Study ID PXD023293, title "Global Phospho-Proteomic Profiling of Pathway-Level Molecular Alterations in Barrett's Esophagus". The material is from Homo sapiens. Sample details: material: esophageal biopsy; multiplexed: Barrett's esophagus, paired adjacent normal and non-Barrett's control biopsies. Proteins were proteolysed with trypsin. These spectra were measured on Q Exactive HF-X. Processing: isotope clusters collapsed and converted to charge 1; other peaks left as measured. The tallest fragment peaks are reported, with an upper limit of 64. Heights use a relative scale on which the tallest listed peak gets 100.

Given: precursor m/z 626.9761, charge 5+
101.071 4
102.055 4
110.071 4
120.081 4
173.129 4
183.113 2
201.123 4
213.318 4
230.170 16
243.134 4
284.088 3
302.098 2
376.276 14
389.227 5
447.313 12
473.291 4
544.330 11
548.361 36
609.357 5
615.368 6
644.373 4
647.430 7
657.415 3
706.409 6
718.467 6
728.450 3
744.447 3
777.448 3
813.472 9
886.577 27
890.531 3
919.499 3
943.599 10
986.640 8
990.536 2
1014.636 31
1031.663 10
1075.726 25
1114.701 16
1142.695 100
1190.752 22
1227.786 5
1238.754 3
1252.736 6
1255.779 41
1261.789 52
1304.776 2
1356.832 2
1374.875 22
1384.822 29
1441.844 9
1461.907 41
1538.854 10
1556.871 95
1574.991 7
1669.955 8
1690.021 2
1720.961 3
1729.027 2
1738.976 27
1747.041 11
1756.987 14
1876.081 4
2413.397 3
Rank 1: (+229.16)-AK(+229.16)LDGAQLEGDLSLADK(+229.16)AVTAK(+229.16)
P(correct): 0.99
Modified residues: a TMT 6/10/11-plex tag on the N-terminus, a TMT 6/10/11-plex tag on K2, a TMT 6/10/11-plex tag on K17 and a TMT 6/10/11-plex tag on K22; Molecular formula: C127[13C]16H244N30[15N]4O42; Theoretical neutral mass: 3129.8421 Da; Precursor error: +0.7 ppm; Share of listed intensity explained: 91%; Backbone bonds with an ion: 18 of 21; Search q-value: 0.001; Protein's organism: Homo sapiens; Measured neutral mass: 3129.844 Da; Residues the ladder does not order: A1-D4
Explained peaks: 101.07 (immonium Q), 102.06 (immonium E), 173.13 (LS-CO internal), 183.11 (LS-H2O internal), 201.12 (LS internal), 230.17 (tag ion), 243.13 (LE internal), 284.09 (EGD-H2O internal), 302.10 (EGD internal), 376.28 (y1), 447.31 (y2), 473.29 (DK(+229.16) internal), 544.33 (ADK(+229.16) internal), 548.36 (y3), 615.37 (ADK(+229.16)A internal), 647.43 (y4), 657.42 (LADK(+229.16) internal), 706.41 (y16+++), 718.47 (y5), 886.58 (b4), 943.60 (b5), 986.64 (a6), 1014.64 (b6), 1075.73 (y6), 1114.70 (a7), 1142.70 (b7), 1190.75 (y7), 1227.79 (a8), 1238.75 (b8-NH3), 1255.78 (b8), 1261.79 (y8), 1356.83 (a9), 1374.88 (y9), 1384.82 (b9), 1441.84 (b10), 1461.91 (y10), 1538.85 (b11-H2O), 1556.87 (b11), 1574.99 (y11), 1669.96 (b12), 1690.02 (y12), 1729.03 (y13-H2O), 1738.98 (b13-H2O), 1747.04 (y13), 1756.99 (b13), 1876.08 (y14), 2413.40 (b17)